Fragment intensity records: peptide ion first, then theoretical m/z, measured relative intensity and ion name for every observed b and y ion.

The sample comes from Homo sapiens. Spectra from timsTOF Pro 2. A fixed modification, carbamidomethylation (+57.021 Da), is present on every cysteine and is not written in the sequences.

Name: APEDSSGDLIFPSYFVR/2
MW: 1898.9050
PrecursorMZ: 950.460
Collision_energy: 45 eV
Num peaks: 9
413.1667 73 b4+
644.2522 50 b7+
671.3511 63 y5+
759.2792 21 b8+
768.4039 39 y6+
915.4723 39 y7+
985.4473 34 b10+
1028.5564 28 y8+
1487.7529 100 y13+

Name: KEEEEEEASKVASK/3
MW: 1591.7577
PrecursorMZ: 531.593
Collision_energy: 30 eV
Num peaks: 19
117.5761 6 y2++
345.7109 93 y7++
404.2504 53 y4+
516.2300 83 b4+
532.3453 30 y5+
603.7961 78 y11++
619.3774 56 y6+
645.2726 25 b5+
668.3174 100 y12++
690.4145 94 y7+
723.8334 64 b13++
732.8386 64 y13++
774.3152 57 b6+
819.4570 22 y8+
903.3578 32 b7+
948.4996 37 y9+
974.3949 39 b8+
1061.4269 38 b9+
1077.5422 46 y10+

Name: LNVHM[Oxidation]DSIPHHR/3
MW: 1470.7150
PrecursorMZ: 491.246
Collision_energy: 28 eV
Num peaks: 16
228.1343 69 b2+
273.6484 40 y4++
312.1779 40 y2+
449.2368 43 y3+
464.2616 35 b4+
504.7376 70 y8++
546.2896 100 y4+
573.2671 35 y9++
659.3736 17 y5+
679.8228 40 y11++
726.3239 27 b6+
746.4056 29 y6+
813.3560 64 b7+
861.4326 23 y7+
926.4400 34 b8+
1008.4680 33 y8+

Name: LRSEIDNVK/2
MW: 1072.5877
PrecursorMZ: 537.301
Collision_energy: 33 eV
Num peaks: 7
475.2511 30 y4+
486.2671 52 b4+
599.3511 100 b5+
714.3781 46 b6+
804.4098 24 y7+
828.4210 70 b7+
927.4894 18 b8+

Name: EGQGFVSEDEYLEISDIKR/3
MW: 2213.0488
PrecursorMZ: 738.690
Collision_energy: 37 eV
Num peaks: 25
303.2139 52 y2+
315.1299 60 b3+
372.1514 51 b4+
487.2875 73 y8++
519.2198 33 b5+
531.3250 37 y4+
568.8192 83 y9++
618.3569 64 y5+
633.3405 63 y10++
690.8539 45 y11++
731.4410 52 y6+
755.3752 84 y12++
798.8912 73 y13++
848.4254 58 y14++
860.4836 33 y7+
921.9597 38 y15++
949.3898 50 b9+
950.4703 71 y16++
973.5677 100 y8+
1014.4996 67 y17++
1043.0104 6 y18++
1078.4324 84 b10+
1136.6310 6 y9+
1241.4957 42 b11+
1509.7432 52 y12+

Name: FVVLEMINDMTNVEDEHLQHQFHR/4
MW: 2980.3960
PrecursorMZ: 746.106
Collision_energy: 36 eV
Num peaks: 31
247.1441 91 b2+
346.2125 45 b3+
459.2966 81 b4+
551.7863 67 y8++
587.3049 52 y4+
588.3392 75 b5+
616.3076 71 y9++
673.8210 52 y10++
719.3796 59 b6+
724.3638 40 y5+
738.3423 83 y11++
787.8766 53 y12++
832.4637 48 b7+
844.8980 100 y13++
852.4224 64 y6+
895.4219 42 y14++
946.5067 15 b8+
960.9421 95 y15++
965.5064 38 y7+
1018.4556 56 y16++
1061.5336 73 b9+
1075.4771 53 y17++
1102.5653 24 y8+
1132.0190 64 y18++
1197.5393 45 y19++
1198.0565 49 b20++
1231.6079 51 y9+
1262.0607 48 y20++
1262.0858 53 b21++
1293.6217 40 b11+
1475.6775 65 y11+

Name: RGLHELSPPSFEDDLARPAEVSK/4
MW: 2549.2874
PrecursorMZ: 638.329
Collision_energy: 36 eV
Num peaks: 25
234.1448 36 y2+
297.1613 49 b5++
327.2139 37 b3+
333.2133 41 y3+
353.7034 63 b6++
397.2194 5 b7++
445.7458 100 b8++
464.2728 73 b4+
593.3154 66 b5+
630.3457 31 y6+
706.3995 29 b6+
738.8701 63 y13++
782.3861 32 y14++
786.4468 46 y7+
793.4315 70 b7+
830.9125 61 y15++
857.4839 15 y8+
879.4388 48 y16++
922.9549 33 y17++
970.5680 40 y9+
1074.5691 32 b10+
1085.5950 19 y10+
1200.6219 5 y11+
1329.6644 41 y12+
1563.7649 32 y14+

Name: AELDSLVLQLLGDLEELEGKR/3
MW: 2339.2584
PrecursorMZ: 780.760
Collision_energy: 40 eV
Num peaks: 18
360.2354 76 y3+
429.1980 53 b4+
516.2300 57 b5+
686.3776 66 y12++
728.3825 97 b7+
731.4046 14 y6+
806.9489 56 y14++
841.4666 54 b8+
856.4831 49 y15++
860.4472 67 y7+
956.5411 88 y17++
969.5251 27 b9+
1014.0546 44 y18++
1070.5967 100 y19++
1145.5797 63 y10+
1258.6637 51 y11+
1371.7478 38 y12+
1499.8064 27 y13+

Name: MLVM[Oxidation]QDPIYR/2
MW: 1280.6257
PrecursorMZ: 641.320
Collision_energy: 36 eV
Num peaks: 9
344.2002 40 b3+
548.3191 39 y4+
663.3461 89 y5+
791.4046 64 y6+
938.4400 43 y7+
944.4580 100 b8+
1037.5084 39 y8+
1107.5214 49 b9+
1150.5925 54 y9+

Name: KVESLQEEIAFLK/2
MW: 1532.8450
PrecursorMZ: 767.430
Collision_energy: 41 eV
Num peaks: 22
228.1707 55 b2+
260.1969 28 y2+
357.2133 95 b3+
407.2653 49 y3+
444.2453 32 b4+
478.3024 100 y4+
557.3293 49 b5+
591.3865 46 y5+
685.3879 71 b6+
720.4291 44 y6+
814.4305 25 b7+
849.4716 72 y7+
943.4731 40 b8+
977.5302 49 y8+
1056.5571 29 b9+
1090.6143 40 y9+
1127.5942 44 b10+
1177.6464 94 y10+
1274.6627 53 b11+
1306.6890 34 y11+
1387.7467 16 b12+
1405.7573 33 y12+